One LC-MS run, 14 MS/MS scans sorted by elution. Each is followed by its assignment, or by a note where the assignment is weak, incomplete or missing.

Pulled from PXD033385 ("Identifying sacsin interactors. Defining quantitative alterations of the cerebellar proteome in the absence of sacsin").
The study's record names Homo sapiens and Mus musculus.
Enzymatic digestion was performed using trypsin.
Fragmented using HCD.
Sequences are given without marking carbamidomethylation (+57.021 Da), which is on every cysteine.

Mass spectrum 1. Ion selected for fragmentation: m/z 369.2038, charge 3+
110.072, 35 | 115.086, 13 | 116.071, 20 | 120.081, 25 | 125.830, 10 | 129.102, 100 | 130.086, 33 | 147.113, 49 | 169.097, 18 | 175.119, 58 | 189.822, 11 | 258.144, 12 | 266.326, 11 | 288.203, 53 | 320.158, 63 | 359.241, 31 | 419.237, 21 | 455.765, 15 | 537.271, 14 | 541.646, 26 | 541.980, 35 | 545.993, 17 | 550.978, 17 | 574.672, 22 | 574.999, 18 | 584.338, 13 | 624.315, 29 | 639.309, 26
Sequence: no reliable match

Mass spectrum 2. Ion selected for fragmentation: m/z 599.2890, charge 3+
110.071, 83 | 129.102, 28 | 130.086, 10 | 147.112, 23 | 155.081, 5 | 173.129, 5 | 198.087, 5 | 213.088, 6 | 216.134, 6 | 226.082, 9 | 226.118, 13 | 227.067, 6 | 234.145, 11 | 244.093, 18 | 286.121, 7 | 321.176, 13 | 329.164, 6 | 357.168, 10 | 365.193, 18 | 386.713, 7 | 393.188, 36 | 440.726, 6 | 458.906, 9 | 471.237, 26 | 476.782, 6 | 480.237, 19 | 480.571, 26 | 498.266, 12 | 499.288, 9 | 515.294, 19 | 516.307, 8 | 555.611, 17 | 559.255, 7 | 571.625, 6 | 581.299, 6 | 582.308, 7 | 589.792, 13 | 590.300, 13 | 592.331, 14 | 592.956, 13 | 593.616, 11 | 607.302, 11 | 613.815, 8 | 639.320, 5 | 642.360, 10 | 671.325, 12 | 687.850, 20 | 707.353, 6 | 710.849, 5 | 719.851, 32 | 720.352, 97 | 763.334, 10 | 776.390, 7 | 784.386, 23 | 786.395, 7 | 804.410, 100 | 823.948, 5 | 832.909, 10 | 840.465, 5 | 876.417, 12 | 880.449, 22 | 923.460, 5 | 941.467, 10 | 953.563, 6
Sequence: MPGAPETAPGDGAGAGRQR
Confidence: 0.90
Not ruled out: nothing close
Mods: none; Mass error: +1.1 ppm; Protein: Rho-associated protein kinase (Rock2, F8VPK5); Position in protein: 10-28
Peak identities: 720.352 is y_15^2+; 784.386 is y_17^2+; 555.611 is y_18^3+; 607.302 is y_13^2+; 593.616 is prec-NH3^3+; 832.909 is y_18^2+; 516.307 is y_4; 386.713 is y_8^2+; 286.121 is b_3

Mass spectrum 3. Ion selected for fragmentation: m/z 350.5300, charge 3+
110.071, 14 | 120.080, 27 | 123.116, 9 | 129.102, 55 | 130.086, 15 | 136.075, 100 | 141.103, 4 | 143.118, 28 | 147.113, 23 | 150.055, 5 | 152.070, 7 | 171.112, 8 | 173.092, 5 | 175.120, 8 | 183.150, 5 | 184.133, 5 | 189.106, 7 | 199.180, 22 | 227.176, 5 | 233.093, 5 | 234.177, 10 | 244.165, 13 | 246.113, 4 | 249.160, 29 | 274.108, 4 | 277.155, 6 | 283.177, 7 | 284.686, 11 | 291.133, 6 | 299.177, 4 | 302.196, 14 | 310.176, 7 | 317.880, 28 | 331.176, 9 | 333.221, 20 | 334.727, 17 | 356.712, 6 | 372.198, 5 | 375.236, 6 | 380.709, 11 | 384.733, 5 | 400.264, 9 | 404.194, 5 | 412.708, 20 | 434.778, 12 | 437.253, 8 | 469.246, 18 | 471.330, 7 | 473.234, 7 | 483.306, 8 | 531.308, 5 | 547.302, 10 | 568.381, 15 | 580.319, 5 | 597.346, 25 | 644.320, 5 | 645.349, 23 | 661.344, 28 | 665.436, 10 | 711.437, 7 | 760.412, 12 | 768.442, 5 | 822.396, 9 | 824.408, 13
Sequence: HKVDLFYK
Confidence: 0.30
Not ruled out: nothing close
Peak identities: 136.075 is Imm-Y; 129.102 is y_1-H2O; 120.080 is Imm-F; 147.113 is y_1; 130.086 is y_1-NH3; 110.071 is Imm-H; 310.176 is y_2; 277.155 is y_4-NH3^2+

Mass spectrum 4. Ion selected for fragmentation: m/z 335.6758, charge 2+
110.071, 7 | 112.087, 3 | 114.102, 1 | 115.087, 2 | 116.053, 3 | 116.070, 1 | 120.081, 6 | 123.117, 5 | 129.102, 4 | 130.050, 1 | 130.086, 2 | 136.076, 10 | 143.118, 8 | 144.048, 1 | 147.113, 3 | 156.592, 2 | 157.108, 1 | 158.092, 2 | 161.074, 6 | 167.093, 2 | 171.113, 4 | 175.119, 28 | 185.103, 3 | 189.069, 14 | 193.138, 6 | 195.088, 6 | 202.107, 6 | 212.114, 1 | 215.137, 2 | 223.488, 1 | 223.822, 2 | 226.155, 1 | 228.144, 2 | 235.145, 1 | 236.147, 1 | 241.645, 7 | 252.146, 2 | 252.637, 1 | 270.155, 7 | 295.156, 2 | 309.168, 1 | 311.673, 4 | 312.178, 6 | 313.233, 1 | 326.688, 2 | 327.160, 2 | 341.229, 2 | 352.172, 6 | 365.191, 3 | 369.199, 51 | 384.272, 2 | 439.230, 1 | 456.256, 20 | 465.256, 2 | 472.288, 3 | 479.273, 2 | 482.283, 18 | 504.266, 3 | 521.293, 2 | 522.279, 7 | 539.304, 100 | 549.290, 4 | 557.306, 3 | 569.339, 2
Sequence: not identified

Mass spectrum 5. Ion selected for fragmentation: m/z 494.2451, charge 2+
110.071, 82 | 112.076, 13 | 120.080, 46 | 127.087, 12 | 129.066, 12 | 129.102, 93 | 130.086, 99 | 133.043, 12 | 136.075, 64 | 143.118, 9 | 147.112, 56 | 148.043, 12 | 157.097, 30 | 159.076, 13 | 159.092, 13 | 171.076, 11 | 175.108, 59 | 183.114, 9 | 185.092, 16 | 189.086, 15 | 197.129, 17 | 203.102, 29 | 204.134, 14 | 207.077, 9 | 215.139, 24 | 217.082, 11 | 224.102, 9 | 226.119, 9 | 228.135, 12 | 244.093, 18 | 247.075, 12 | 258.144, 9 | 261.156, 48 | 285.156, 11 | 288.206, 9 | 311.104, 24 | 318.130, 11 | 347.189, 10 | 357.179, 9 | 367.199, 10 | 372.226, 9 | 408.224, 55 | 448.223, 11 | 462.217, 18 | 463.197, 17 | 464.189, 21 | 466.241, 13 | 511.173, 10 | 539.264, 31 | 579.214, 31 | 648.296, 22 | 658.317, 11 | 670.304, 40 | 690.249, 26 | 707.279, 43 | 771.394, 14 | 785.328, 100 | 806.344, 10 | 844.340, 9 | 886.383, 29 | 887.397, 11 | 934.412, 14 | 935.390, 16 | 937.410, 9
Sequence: no peptide assigned

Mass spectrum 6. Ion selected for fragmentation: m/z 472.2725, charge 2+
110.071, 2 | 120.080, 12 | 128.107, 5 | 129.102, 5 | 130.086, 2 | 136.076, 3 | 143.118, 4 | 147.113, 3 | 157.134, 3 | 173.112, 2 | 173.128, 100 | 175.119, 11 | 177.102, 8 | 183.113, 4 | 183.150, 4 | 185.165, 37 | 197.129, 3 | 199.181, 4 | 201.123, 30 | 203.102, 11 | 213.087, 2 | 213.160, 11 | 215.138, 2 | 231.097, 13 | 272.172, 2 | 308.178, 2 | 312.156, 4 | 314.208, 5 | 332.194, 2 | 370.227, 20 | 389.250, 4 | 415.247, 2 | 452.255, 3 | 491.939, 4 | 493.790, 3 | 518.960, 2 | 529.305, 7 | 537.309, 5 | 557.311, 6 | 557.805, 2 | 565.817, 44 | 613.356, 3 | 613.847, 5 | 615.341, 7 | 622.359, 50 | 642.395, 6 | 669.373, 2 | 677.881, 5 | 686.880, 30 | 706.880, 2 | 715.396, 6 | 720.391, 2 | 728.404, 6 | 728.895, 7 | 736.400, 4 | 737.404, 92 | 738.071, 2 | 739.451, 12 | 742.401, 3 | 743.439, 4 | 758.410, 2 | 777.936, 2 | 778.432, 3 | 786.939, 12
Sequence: unknown

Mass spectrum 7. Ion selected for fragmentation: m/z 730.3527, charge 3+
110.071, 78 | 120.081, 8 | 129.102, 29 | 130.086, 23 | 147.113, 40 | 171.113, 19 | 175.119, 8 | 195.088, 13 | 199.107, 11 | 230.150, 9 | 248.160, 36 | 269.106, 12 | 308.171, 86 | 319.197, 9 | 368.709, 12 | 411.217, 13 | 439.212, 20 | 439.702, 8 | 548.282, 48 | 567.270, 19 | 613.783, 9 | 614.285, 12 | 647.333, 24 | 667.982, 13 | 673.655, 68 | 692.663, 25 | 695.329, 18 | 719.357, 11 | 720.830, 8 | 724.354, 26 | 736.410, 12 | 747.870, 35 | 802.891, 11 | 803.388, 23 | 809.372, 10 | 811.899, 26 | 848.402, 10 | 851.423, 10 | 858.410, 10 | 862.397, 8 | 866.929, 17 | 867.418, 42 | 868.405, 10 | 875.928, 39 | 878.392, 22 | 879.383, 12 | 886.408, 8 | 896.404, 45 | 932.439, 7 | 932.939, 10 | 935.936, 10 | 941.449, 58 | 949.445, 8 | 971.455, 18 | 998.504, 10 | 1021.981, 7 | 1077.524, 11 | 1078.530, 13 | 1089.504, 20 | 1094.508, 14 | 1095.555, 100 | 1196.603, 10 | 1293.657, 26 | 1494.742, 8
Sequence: SSAQNGSALKREFSGGSYNTK
Confidence: 0.30
Not ruled out: nothing close
Peak identities: 147.113 is y_1; 248.160 is y_2; 129.102 is y_1-H2O; 724.354 is prec-H2O^3+; 130.086 is y_1-NH3; 971.455 is b_19^2+; 614.285 is y_11-H2O^2+; 851.423 is y_16^2+; 230.150 is y_2-H2O; 120.081 is Imm-F; 1021.981 is b_20^2+

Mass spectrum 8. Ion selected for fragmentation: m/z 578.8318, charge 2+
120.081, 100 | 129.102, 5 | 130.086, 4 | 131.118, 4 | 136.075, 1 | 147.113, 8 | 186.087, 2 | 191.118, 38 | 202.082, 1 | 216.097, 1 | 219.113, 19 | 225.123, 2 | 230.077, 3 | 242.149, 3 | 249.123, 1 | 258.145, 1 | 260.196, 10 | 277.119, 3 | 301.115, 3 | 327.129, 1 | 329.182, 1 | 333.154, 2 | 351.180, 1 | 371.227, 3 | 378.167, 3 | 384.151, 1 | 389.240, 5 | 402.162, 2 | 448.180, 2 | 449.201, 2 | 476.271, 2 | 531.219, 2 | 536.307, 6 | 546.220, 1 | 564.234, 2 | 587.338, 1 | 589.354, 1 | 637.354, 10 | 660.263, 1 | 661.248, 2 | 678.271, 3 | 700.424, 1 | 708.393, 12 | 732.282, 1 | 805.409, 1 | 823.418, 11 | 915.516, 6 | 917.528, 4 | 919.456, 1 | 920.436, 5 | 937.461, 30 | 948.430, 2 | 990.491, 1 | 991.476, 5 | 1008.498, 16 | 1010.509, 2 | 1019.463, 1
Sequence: IQLQPTSIEK
Confidence: 0.60
Not ruled out: nothing close
Peak identities: 147.113 is y_1; 915.516 is y_8; 129.102 is y_1-H2O; 389.240 is y_3; 130.086 is y_1-NH3; 371.227 is y_3-H2O; 242.149 is b_2; 476.271 is y_4; 225.123 is b_2-NH3; 258.145 is y_2-H2O

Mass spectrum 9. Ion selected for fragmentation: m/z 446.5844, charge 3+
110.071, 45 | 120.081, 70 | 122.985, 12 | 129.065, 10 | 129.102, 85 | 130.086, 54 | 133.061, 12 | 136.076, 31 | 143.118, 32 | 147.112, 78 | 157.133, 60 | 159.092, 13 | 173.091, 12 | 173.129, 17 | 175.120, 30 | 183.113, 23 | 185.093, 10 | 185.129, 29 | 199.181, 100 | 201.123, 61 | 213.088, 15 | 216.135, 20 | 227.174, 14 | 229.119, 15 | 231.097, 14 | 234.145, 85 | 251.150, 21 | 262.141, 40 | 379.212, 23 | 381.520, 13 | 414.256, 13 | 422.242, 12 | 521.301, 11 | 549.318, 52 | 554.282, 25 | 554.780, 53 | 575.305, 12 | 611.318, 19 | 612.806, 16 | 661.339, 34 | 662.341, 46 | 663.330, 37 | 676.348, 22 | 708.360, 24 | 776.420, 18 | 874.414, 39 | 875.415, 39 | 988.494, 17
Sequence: HLAGLGLTEAIDK
Confidence: 0.95
Not ruled out: nothing close
Mods: none; Mass error: -2.8 ppm
Peak identities: 129.102 is y_1-H2O; 147.112 is y_1; 130.086 is y_1-NH3; 549.318 is b_6; 110.071 is Imm-H; 262.141 is y_2; 379.212 is b_4; 676.348 is y_6; 251.150 is b_2; 575.305 is y_5

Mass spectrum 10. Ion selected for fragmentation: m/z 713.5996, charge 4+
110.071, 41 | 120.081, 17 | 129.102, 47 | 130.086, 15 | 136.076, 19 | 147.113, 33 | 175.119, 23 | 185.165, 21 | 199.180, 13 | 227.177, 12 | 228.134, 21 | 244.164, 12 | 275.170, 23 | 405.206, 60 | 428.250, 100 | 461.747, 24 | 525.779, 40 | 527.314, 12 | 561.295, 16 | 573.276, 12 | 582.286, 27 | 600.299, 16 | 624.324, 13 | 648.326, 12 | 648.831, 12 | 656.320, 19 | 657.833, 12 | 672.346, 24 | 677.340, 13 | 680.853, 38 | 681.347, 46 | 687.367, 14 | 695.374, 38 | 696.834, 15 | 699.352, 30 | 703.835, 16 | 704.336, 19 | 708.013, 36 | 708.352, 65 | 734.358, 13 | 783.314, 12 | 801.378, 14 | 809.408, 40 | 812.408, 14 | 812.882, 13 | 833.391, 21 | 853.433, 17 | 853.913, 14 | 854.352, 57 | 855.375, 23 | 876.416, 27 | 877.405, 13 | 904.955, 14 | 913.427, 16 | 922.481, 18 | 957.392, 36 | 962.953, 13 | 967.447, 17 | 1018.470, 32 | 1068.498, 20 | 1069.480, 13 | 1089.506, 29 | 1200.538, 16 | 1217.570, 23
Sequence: none found

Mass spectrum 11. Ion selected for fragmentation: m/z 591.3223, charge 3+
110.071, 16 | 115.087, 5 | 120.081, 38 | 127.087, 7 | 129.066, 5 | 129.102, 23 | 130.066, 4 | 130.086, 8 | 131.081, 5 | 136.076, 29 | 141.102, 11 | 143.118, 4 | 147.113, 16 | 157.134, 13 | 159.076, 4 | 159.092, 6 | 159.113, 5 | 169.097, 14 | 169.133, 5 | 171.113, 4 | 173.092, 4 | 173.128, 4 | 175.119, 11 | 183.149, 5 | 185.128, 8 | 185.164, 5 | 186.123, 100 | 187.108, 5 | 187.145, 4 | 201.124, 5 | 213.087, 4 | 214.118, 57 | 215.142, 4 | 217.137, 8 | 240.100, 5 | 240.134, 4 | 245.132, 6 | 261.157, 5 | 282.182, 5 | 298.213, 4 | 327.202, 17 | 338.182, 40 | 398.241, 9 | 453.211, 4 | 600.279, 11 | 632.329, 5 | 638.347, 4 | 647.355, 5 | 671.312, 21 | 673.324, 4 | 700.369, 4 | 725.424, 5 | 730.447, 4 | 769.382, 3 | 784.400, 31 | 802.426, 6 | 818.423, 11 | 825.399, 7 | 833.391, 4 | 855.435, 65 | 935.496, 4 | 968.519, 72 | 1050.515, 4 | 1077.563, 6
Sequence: unassigned

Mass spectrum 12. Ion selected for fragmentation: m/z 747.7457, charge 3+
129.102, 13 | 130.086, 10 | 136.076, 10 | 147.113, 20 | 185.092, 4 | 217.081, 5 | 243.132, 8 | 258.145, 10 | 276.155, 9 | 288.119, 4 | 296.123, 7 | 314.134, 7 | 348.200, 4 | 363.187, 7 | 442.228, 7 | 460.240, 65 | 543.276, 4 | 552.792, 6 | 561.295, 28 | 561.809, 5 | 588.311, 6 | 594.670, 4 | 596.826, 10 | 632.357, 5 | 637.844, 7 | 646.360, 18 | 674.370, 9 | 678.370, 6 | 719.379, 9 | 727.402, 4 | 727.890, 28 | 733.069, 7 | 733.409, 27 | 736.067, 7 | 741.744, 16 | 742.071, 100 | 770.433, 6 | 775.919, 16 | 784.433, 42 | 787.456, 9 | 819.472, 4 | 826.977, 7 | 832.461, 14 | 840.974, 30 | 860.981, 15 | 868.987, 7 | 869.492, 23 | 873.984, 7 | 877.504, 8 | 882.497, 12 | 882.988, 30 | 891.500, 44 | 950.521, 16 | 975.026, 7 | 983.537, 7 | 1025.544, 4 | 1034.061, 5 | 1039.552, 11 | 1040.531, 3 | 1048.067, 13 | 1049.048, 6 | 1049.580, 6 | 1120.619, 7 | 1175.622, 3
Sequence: no peptide assigned

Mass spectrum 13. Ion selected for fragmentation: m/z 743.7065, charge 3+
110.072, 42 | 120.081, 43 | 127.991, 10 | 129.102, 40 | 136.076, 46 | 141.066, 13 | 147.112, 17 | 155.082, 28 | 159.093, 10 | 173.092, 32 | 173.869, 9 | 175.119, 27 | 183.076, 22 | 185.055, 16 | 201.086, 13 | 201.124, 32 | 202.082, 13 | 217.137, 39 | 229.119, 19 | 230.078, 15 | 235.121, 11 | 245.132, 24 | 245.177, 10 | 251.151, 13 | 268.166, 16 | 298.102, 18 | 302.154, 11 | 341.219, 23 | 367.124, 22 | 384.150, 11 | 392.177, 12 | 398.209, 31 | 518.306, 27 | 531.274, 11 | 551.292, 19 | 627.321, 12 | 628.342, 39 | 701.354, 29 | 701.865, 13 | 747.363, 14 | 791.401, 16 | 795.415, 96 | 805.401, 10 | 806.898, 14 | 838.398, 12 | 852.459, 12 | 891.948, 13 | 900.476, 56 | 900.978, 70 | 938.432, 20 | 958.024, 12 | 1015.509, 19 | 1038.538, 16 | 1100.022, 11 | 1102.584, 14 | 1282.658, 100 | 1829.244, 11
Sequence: EADNPGILHPFGSVPFGYGVR
Confidence: 0.90
Not ruled out: nothing close
Mods: none; Mass error: -1.7 ppm; Protein: Sterol 26-hydroxylase, mitochondrial (Cyp27a1, Q9DBG1); Position in protein: 457-477
Peak identities: 1282.658 is y_12; 795.415 is y_7; 900.978 is y_17^2+ 13C; 900.476 is y_17^2+; 136.076 is Imm-Y; 120.081 is Imm-F; 110.072 is Imm-H; 173.092 is a_2; 398.209 is y_7^2+; 701.354 is y_13-H2O^2+; 155.082 is internal PG; 175.119 is y_1; 518.306 is internal PGILH; 183.076 is b_2-H2O; 551.292 is y_5; 298.102 is b_3-H2O; 1038.538 is y_10; 268.166 is internal PGI; 230.078 is internal DN; 202.082 is internal DN-CO; 251.151 is internal LH; 201.086 is b_2; 235.121 is internal HP; 384.150 is internal DNPG

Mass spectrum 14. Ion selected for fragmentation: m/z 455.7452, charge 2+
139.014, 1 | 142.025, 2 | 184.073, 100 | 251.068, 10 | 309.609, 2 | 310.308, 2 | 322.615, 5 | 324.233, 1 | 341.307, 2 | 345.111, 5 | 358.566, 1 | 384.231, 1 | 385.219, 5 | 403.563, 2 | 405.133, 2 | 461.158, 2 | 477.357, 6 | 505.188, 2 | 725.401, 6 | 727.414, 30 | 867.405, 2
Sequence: NAKAQNHK
Confidence: 0.70
Not ruled out: nothing close
Peak identities: 725.401 is y_6; 385.219 is b_4